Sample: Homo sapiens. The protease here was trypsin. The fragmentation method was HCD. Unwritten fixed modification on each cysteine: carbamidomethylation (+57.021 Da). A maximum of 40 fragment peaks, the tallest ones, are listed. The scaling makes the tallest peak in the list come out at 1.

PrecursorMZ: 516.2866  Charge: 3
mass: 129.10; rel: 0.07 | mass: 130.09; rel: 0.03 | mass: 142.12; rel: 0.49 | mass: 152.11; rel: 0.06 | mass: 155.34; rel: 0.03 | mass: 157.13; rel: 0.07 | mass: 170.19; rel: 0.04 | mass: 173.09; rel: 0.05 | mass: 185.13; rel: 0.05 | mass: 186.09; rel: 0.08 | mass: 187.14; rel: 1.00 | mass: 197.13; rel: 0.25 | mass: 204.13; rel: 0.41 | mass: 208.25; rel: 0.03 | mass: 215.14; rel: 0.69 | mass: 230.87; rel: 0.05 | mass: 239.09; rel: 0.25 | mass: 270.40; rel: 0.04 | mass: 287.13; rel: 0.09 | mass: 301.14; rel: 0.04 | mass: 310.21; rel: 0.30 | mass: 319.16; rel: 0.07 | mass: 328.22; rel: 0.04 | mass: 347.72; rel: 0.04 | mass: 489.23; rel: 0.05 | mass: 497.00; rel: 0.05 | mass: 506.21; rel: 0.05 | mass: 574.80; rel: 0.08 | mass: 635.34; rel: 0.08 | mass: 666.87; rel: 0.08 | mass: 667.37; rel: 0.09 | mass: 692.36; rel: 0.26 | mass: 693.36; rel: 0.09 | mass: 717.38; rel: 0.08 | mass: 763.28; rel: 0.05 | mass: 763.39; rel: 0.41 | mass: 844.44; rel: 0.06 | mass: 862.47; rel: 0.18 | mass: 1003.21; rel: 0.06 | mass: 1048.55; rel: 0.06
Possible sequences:
* ITIATGQVAGTSKDGK | very strong, 99%
Monoisotopic mass: 1545.8362 Da; Cleavages seen: 10 of 15; Organism: Homo sapiens; Precursor neutral mass: 1545.838 Da; Residues whose order the peaks leave open: T5-Q7, T11-K13, G15-K16
Assignments:
- y2+, 204.13
- y3+, 319.16
- y6+, 635.34
- y7+, 692.36
- y8+, 763.39
- y9+, 862.47
- y12++, 574.80
- y14++, 666.87
- y15++, 717.38
- b2+, 215.14
- b3+, 328.22
- y1-H2O+, 129.10
- y1-NH3+, 130.09
- b2-H2O+, 197.13
- b3-H2O+, 310.21
- a2+, 187.14
- int(IA-CO), 157.13
- int(AT), 173.09
- int(IA), 185.13
- int(GQ), 186.09
- int(TGQ), 287.13
- y14++ iso1, 667.37